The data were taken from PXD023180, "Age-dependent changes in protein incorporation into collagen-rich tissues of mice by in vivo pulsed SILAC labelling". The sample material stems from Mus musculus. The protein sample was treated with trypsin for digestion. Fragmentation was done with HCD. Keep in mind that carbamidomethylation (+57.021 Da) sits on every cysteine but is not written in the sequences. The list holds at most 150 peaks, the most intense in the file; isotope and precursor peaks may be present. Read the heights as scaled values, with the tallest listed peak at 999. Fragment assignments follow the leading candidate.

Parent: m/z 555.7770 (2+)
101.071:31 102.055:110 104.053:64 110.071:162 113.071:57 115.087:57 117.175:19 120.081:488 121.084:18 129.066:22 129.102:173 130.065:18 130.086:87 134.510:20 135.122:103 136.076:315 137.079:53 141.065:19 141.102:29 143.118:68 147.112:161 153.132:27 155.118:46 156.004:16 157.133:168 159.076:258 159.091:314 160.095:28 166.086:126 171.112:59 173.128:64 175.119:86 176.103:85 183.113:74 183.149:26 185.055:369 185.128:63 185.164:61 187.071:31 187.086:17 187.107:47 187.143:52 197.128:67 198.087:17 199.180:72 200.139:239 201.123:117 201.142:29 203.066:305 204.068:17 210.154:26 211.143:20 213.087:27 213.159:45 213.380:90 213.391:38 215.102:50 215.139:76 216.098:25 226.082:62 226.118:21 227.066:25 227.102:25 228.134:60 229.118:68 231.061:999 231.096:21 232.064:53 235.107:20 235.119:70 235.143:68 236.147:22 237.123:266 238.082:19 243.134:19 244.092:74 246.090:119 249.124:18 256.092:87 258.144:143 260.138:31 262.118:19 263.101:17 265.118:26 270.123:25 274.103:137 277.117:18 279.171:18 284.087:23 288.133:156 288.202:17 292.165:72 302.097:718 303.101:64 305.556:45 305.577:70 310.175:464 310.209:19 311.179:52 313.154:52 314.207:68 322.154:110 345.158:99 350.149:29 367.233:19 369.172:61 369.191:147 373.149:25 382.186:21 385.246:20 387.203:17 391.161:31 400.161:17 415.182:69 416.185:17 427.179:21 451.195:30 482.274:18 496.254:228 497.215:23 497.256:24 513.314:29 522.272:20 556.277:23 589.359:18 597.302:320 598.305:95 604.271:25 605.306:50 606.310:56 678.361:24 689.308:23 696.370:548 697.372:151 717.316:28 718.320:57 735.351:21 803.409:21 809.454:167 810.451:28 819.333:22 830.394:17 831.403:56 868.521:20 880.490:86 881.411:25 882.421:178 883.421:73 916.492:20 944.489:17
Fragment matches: 129.102 y1-18; 130.086 y1-17; 136.076 imm Y; 137.079 imm Y M+1; 147.112 y1; 157.133 int. AI-28; 159.076 int. DA-28; 159.091 imm W; 160.095 imm W M+1; 173.128 int. VT-28; 183.113 int. VT-18; 185.128 int. AI; 185.164 int. IV-28; 187.071 int. DA; 201.123 int. VT; 203.066 a2; 204.068 a2 M+1; 213.159 int. IV; 231.061 b2; 232.064 b2 M+1; 260.138 int. TW-28; 270.123 int. TW-18; 274.103 a3; 284.087 b3-18; 288.133 int. TW; 292.165 y2-18; 302.097 b3; 303.101 b3 M+1; 310.175 y2; 311.179 y2 M+1; 314.207 int. IVT; 322.154 int. WY-28; 350.149 int. WY; 369.191 int. VTW-18; 385.246 int. AIVT; 387.203 int. VTW; 415.182 b4; 416.185 b4 M+1; 451.195 int. TWY; 496.254 y3; 497.256 y3 M+1; 597.302 y4; 598.305 y4 M+1; 678.361 y5-18; 696.370 y5; 697.372 y5 M+1; 809.454 y6; 810.451 y6 M+1; 880.490 y7
Assignment: DDAIVTWYK
Confidence: almost certain, 99%
Elemental formula: C52H75N11O16
Mass error: +0.1 ppm
Backbone bonds with an ion: 7 of 8
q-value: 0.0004
From protein: Titin (Ttn, A2ASS6)
Precursor neutral mass: 1109.539 Da